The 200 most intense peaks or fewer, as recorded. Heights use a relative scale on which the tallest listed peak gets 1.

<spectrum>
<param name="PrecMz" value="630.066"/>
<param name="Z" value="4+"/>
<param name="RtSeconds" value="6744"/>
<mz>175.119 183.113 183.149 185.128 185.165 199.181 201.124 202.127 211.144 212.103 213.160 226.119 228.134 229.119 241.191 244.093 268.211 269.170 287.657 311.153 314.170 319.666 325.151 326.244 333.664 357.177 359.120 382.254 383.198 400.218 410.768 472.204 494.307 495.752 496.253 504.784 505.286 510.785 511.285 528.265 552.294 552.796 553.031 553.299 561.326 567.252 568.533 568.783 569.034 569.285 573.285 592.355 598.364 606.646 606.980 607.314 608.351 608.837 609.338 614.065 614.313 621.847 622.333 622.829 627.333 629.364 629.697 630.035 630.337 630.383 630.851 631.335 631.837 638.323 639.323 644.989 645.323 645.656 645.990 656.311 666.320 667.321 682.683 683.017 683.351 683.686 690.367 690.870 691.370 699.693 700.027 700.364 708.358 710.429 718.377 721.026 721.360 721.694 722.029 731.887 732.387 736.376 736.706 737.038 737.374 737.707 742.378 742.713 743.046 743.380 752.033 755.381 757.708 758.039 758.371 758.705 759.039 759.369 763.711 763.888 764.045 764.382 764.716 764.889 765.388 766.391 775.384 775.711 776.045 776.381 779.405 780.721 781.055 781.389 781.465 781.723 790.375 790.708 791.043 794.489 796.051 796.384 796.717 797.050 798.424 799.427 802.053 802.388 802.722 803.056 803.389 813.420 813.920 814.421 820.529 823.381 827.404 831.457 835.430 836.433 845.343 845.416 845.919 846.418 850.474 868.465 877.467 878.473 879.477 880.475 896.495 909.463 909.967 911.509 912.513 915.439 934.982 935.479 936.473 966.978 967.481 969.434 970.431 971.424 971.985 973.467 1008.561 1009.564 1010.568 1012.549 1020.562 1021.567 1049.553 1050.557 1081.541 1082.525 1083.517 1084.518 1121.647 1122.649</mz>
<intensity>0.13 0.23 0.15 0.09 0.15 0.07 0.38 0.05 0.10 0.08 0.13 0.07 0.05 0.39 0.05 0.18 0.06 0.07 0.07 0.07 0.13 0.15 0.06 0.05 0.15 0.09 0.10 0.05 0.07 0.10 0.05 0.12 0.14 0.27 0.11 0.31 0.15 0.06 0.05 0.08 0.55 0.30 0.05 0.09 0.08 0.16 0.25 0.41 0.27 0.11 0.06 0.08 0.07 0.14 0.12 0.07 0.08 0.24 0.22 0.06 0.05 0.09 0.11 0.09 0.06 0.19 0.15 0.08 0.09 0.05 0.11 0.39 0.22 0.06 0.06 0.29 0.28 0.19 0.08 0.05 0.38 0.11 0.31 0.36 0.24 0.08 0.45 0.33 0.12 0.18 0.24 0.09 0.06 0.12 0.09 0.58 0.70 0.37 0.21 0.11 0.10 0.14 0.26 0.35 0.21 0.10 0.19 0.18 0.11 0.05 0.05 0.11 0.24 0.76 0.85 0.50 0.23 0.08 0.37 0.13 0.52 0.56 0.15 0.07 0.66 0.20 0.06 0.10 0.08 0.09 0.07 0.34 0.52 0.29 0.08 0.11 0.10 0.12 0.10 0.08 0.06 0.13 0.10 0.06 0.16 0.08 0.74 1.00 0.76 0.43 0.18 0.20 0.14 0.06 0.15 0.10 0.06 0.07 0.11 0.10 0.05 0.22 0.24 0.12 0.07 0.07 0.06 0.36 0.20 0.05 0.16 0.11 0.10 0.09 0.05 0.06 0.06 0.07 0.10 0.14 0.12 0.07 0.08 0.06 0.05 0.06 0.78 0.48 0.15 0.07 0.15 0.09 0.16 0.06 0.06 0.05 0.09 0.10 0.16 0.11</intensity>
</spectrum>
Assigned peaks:
175.12,y_1
201.12,a_2
202.13,a_2 isotope
229.12,b_2
287.66,y_4++
357.18,b_3
359.12,DQD internal
472.20,b_4
495.75,y_8++
496.25,y_8++ isotope
552.29,y_9++
552.80,y_9++ isotope
553.30,y_9++ 2nd isotope
606.65,y_14+++
606.98,y_14+++ isotope
607.31,y_14+++ 2nd isotope
608.84,y_10++
609.34,y_10++ isotope
614.07,precursor-CH4SO++++
614.31,precursor-CH4SO++++ isotope
644.99,y_15+++
645.32,y_15+++ isotope
645.66,y_15+++ 2nd isotope
645.99,y_15+++ 3rd isotope
682.68,y_16+++
683.02,y_16+++ isotope
683.35,y_16+++ 2nd isotope
683.69,y_16+++ 3rd isotope
690.37,y_11++
690.87,y_11++ isotope
691.37,y_11++ 2nd isotope
721.03,y_17+++
721.36,y_17+++ isotope
721.69,y_17+++ 2nd isotope
722.03,y_17+++ 3rd isotope
731.89,y_12-CH4SO++
732.39,y_12-CH4SO++ isotope
763.71,y_18+++
763.89,y_12++
764.05,y_18+++ isotope
764.38,y_18+++ 2nd isotope
764.72,y_18+++ 3rd isotope
790.38,y_6
802.05,y_19+++
802.39,y_19+++ isotope
802.72,y_19+++ 2nd isotope
803.06,y_19+++ 3rd isotope
813.42,y_13-CH4SO++
813.92,y_13-CH4SO++ isotope
814.42,y_13-CH4SO++ 2nd isotope
845.42,y_13++
845.92,y_13++ isotope
846.42,y_13++ 2nd isotope
877.47,y_14-CH4SO++
909.46,y_14++
909.97,y_14++ isotope
934.98,y_15-CH4SO++
935.48,y_15-CH4SO++ isotope
966.98,y_15++
967.48,y_15++ isotope
973.47,b_8-H2O
Sequence: LDQDLDKYM(ox)YLISLSERNER
Reliability: confident
Theoretical neutral mass: 2516.2217 Da; Matched intensity: 42%; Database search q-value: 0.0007; Neutral mass: 2516.235 Da

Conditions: The sample was sourced from Drosophila melanogaster. Recorded for this sample: strain: S2R+; material: cells; silac mix: Hakai knockdown (heavy) vs lacZ control knockdown (light), forward. The digest was prepared with trypsin. For these measurements the instrument was Q Exactive Plus and fragmentation was done by HCD.